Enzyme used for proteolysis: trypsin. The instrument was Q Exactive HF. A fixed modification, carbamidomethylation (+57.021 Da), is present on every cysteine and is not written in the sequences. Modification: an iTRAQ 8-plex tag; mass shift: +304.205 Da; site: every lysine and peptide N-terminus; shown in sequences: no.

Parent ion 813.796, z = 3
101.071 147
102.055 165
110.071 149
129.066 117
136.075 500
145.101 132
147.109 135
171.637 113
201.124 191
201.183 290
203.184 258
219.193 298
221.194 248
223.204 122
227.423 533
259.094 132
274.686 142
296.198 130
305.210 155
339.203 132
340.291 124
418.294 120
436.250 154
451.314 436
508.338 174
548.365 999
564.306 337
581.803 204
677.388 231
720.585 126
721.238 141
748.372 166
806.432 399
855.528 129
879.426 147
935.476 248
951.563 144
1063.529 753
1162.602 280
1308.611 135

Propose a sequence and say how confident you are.
MQLEEQVLTVSSEIPK
How sure: 0.90
Other possibilities: -

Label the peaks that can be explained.
101.07 [Imm-Q] | 102.06 [Imm-E] | 201.12 [internal TV] | 274.69 [y2²⁺] | 305.21 [whole tag] | 436.25 [b1] | 451.31 [y1] | 548.37 [y2] | 564.31 [b2] | 677.39 [b3] | 806.43 [b4] | 935.48 [b5] | 1063.53 [b6] | 1162.60 [b7]

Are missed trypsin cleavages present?
Missed sites: 0.

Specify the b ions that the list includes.
b1, b2, b3, b4, b5, b6 and b7.

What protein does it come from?
RAD50-interacting protein 1 (RINT1, A0A452E2E5), residues 86 to 101 (not unique: other genes encoding it, 1).